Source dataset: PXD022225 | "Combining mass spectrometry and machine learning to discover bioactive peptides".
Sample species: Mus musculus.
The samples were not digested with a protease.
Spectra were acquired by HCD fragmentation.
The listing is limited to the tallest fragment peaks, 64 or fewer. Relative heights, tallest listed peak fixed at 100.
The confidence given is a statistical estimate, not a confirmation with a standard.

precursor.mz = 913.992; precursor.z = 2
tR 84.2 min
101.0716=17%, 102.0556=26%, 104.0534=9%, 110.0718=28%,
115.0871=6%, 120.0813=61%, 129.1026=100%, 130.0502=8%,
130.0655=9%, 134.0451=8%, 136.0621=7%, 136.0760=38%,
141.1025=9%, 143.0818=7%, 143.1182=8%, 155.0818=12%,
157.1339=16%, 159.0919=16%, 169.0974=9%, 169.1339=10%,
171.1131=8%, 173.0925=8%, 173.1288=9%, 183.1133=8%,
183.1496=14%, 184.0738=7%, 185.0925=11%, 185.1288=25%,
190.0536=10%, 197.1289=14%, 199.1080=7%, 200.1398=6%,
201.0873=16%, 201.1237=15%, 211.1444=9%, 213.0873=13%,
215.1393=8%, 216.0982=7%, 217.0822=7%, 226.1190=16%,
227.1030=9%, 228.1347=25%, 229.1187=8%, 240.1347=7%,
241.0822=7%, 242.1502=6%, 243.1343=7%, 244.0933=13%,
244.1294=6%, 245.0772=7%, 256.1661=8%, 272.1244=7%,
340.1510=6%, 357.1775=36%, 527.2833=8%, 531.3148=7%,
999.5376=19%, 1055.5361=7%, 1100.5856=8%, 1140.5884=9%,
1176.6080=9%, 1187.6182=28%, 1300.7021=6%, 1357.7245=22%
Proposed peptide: LNELGISTPEELGLDKV
Confidence: 0.99
Intensity explained: 22%
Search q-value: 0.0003
Taxon: Mus musculus
Observed mass: 1825.969 Da
Order not fixed by the main ion series: L1-N2, P9-L12, G13-V17
Matched peaks:
* 102.0556 = immonium E
* 200.1398 = a2
* 228.1347 = b2
* 340.1510 = b3-NH3
* 357.1775 = b3
* 527.2833 = b5
* 531.3148 = y5
* 999.5376 = y9
* 1100.5856 = y10
* 1187.6182 = y11
* 1300.7021 = y12
* 1357.7245 = y13